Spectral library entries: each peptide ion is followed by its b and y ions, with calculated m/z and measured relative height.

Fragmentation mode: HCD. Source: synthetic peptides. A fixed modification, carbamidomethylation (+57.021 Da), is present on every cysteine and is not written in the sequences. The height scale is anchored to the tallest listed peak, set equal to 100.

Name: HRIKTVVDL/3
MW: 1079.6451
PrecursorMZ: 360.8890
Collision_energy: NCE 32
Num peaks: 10
132.102 100 y1
247.129 26 y2
268.177 20 b4^2
294.167 33 b2
318.701 12 b5^2
368.235 56 b6^2
475.283 17 b8^2
535.346 25 b4
636.394 16 b5
735.462 19 b6

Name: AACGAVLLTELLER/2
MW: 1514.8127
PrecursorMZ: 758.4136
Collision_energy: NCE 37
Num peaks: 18
143.081 10 b2
175.119 37 y1
303.112 14 b3
304.162 9 y2
360.134 24 b4
417.246 10 y3
431.171 24 b5
530.239 8 b6
530.330 26 y4
643.323 3 b7
659.372 15 y5
760.420 51 y6
873.504 68 y7
986.588 100 y8
1085.656 54 y9
1156.694 15 y10
1213.715 39 y11
1373.746 6 y12

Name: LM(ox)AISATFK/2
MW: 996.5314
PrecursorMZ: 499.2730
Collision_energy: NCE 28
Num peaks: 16
147.113 7 y1
261.127 38 b2
294.181 8 y2
332.164 19 b3
333.695 1 y6^2
395.229 7 y3
442.731 20 y8^2
445.248 3 b4
466.266 5 y4
532.280 1 b5
553.298 29 y5
603.317 1 b6
666.382 22 y6
704.365 1 b7
737.419 100 y7
884.455 16 y8

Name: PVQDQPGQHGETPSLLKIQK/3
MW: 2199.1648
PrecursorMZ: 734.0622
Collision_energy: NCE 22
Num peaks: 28
147.113 5 y1
197.128 51 b2
275.171 7 y2
325.187 26 b3
388.255 9 y3
440.214 36 b4
463.805 11 y8^2
494.236 21 b9^2
514.329 8 y9^2
522.747 7 b10^2
568.273 43 b5
587.268 34 b11^2
637.792 41 b12^2
675.891 17 y12^2
722.347 10 b7
786.376 6 b15^2
816.957 90 y15^2
842.918 6 b16^2
880.986 35 y16^2
926.603 27 y8
938.500 47 y17^2
963.508 5 b18^2
987.464 6 b9
1002.529 100 y18^2
1027.651 10 y9
1052.063 18 y19^2
1173.528 5 b11
1213.715 9 y11

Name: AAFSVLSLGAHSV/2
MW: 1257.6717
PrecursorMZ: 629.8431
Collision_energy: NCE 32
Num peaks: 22
118.086 1 y1
143.081 19 b2
205.118 4 y2
290.150 21 b3
342.177 57 y3
377.182 19 b4
392.222 1 y8^2
413.214 17 y4
470.236 50 y5
476.250 9 b5
485.272 1 y10^2
558.806 2 y11^2
583.320 30 y6
589.334 3 b6
670.352 84 y7
676.366 1 b7
783.436 100 y8
882.504 27 y9
969.536 37 y10
1054.568 1 b11
1116.605 10 y11
1187.642 1 y12

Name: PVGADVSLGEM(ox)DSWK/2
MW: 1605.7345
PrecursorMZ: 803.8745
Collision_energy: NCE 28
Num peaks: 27
147.113 13 y1
197.128 65 b2
254.150 35 b3
325.187 35 b4
333.192 10 y2
420.224 19 y3
440.214 72 b5
535.251 10 y4
539.282 34 b6
626.314 13 b7
682.286 14 y5
705.814 3 y13^2
739.398 11 b8
755.348 8 y14^2
796.420 2 b9
811.329 10 y6
868.351 68 y7
925.463 5 b10
981.435 29 y8
1068.467 100 y9
1167.535 35 y10
1187.525 6 b12
1274.557 5 b13
1282.562 32 y11
1353.599 8 y12
1410.621 77 y13
1509.689 7 y14

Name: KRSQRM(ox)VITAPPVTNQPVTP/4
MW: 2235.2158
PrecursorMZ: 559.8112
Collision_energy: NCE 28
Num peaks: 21
116.071 78 y1
217.118 44 y2
339.199 7 b8^3
396.561 12 b10^3
413.239 5 y4
428.912 48 b11^3
461.263 23 b12^3
494.285 6 b13^3
527.968 10 b14^3
558.819 2 b9^2
565.982 11 b15^3
594.338 100 b10^2
608.668 25 b16^3
641.019 10 b17^3
642.864 11 b11^2
674.042 5 b18^3
707.725 6 b19^3
740.924 47 b13^2
791.448 7 b14^2
848.470 15 b15^2
912.499 43 b16^2

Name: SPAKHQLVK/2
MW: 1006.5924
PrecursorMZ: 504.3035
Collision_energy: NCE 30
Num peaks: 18
147.113 100 y1
185.092 60 b2
246.181 36 y2
256.129 24 b3
325.174 12 b6^2
359.265 7 y3
376.742 7 y6^2
381.716 53 b7^2
384.224 14 b4
412.261 27 y7^2
431.251 36 b8^2
460.787 99 y8^2
624.383 77 y5
649.342 12 b6
752.478 37 y6
762.426 25 b7
823.515 59 y7
861.494 62 b8

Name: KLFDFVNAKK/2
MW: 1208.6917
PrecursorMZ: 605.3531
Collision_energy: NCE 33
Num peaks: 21
147.113 24 y1
242.186 16 b2
275.208 19 y2
346.245 13 y3
389.255 10 b3
411.229 1 y7^2
460.288 26 y4
484.764 3 y8^2
504.282 14 b4
532.300 1 b9^2
541.306 8 y9^2
559.356 13 y5
651.350 8 b5
706.425 35 y6
750.419 11 b6
821.452 34 y7
864.461 7 b7
935.499 13 b8
968.520 100 y8
1063.594 7 b9
1081.604 46 y9